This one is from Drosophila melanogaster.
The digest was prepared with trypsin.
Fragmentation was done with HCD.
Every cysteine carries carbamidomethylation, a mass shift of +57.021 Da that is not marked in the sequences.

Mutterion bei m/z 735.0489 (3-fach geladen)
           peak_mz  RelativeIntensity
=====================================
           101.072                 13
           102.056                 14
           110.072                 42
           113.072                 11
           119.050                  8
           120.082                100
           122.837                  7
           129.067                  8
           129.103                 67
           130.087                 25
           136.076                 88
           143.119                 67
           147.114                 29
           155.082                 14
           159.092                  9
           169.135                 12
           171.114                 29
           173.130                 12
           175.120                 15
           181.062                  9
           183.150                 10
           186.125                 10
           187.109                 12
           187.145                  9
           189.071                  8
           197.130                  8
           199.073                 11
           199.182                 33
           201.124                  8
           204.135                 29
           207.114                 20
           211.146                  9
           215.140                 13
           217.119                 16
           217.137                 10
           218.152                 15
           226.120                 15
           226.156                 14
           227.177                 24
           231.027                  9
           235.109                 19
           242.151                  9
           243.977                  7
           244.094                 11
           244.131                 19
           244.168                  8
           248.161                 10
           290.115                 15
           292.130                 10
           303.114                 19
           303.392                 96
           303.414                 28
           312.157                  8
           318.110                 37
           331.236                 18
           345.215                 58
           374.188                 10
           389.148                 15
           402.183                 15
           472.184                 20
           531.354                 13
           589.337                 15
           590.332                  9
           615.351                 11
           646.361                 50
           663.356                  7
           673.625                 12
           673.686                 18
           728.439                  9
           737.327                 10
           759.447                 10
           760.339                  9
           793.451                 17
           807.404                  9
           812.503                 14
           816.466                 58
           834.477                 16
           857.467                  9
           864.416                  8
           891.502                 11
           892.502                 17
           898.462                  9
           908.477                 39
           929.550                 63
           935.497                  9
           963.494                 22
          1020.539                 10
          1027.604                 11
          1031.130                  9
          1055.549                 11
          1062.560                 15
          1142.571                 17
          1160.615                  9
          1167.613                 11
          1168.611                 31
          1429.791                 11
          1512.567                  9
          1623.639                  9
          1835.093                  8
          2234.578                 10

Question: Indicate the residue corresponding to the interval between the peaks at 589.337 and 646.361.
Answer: Gap 57.024: glycine (G), residue mass 57.021.

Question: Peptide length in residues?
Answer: 21 residues.

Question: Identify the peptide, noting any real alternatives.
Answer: GMNVMLQSENGILGLGPFPTK 99%

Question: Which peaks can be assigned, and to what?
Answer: {"147.11": "y1", "248.16": "y2", "345.22": "y3", "589.34": "y5", "646.36": "y6", "759.45": "y7", "816.47": "y8", "929.55": "y9", "189.07": "b2", "303.11": "b3", "402.18": "b4", "129.10": "y1-H2O", "130.09": "y1-NH3", "663.36": "y13-NH3++", "374.19": "a4", "101.07": "immonium Q", "102.06": "immonium E", "120.08": "immonium F"}

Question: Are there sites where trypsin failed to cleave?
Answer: There are none.

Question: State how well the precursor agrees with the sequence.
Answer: The theoretical m/z is 735.0465, which gives an error of +3.3 ppm.

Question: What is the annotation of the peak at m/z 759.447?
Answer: m/z 759.447 is identified as y7, representing the last 7 residues (LGPFPTK), charge 1+.